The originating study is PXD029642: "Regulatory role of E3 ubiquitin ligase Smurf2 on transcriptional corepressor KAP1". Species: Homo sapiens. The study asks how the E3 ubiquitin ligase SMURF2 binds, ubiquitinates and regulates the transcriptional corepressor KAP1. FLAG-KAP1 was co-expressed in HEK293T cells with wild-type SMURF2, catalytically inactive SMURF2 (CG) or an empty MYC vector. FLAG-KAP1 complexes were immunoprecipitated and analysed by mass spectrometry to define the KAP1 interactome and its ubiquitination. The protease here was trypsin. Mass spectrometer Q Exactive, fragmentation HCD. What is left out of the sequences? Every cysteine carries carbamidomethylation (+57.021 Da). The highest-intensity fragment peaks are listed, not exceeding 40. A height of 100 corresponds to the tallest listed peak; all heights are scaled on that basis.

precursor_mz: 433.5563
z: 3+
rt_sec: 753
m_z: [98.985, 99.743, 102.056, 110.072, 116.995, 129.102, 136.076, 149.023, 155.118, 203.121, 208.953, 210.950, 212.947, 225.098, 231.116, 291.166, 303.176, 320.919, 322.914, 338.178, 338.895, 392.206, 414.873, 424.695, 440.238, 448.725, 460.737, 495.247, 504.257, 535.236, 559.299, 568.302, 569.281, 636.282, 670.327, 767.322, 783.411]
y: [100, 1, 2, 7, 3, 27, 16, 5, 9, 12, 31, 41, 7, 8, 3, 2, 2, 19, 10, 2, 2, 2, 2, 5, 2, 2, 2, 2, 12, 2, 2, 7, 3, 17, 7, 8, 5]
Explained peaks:
- 102.056: Imm-E
- 110.072: Imm-H
- 136.076: Imm-Y
- 303.176: y(2)
- 392.206: y(6)(2+)
- 440.238: y(3)
- 460.737: y(7)(2+)
- 495.247: y(8)-18(2+)
- 504.257: y(8)(2+)
- 559.299: y(9)-18(2+)
- 568.302: y(9)(2+)
- 569.281: y(4)
- 670.327: y(5)
- 783.411: y(6)
Possible sequences:
1. YKSHLTEHQR | 0.99
Chemical formula: C56H87N19O17
Precursor mass error: -4.4 ppm
Intensity explained: 18%
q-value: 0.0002
Species: Homo sapiens